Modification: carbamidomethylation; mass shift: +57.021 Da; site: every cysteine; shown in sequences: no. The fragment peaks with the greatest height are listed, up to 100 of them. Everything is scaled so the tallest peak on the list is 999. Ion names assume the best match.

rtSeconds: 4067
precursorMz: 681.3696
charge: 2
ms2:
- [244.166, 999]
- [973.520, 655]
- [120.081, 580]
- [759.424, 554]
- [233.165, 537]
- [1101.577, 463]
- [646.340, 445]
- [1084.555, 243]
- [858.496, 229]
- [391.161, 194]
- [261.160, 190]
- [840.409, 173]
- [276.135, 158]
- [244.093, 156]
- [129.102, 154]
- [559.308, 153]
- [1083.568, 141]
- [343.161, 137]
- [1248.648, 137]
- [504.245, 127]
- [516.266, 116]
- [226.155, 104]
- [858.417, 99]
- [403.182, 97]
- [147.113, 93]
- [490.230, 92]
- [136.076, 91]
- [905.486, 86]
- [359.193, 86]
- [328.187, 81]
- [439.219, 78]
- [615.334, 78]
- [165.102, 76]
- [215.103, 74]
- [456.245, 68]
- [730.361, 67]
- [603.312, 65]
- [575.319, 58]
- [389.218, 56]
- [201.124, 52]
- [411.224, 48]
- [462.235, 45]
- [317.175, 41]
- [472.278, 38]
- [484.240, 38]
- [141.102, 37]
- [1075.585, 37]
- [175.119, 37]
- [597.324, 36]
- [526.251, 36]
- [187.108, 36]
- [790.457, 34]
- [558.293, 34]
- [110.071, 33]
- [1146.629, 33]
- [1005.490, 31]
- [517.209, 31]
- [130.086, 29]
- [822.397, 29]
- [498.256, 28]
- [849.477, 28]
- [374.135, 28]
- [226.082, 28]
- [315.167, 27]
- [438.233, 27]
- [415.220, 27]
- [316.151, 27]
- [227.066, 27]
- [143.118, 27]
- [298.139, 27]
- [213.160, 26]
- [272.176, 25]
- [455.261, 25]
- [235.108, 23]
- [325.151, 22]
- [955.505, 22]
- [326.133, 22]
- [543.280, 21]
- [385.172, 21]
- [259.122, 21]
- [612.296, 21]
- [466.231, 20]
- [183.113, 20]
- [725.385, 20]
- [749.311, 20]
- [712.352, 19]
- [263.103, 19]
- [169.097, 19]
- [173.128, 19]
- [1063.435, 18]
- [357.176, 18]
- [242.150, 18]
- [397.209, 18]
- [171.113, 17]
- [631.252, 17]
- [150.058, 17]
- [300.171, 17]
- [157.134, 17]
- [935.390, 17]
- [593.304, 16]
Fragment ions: 147.113 -> y1; 244.166 -> y2; 359.193 -> y3; 472.278 -> y4; 559.308 -> y5; 646.340 -> y6; 759.424 -> y7; 858.496 -> y8; 973.520 -> y9; 1101.577 -> y10; 1248.648 -> y11; 261.160 -> b2; 389.218 -> b3; 504.245 -> b4; 603.312 -> b5; 129.102 -> y1-18; 130.086 -> y1-17; 226.155 -> y2-18; 955.505 -> y9-18; 1083.568 -> y10-18; 1084.555 -> y10-17; 233.165 -> a2; 575.319 -> a5; 173.128 -> internal-LS-28; 183.113 -> internal-LS-18; 187.108 -> internal-DV-28; 201.124 -> internal-LS; 213.160 -> internal-VL; 215.103 -> internal-DV; 244.093 -> internal-QD; 276.135 -> internal-FQ; 298.139 -> internal-SLD-18; 316.151 -> internal-SLD; 328.187 -> internal-DVL; 343.161 -> internal-QDV; 391.161 -> internal-FQD; 403.182 -> internal-SSLD; 415.220 -> internal-DVLS; 456.245 -> internal-QDVL; 490.230 -> internal-FQDV; 120.081 -> imm. F
Match: IFQDVLSSLDPK (very high)
Modified residues: none
Error: +0.6 ppm
Bonds covered: 11 of 11
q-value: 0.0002
Residues whose order the peaks leave open: none

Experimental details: Peptides were generated by digestion with trypsin. For these measurements the instrument was Orbitrap Exploris 480.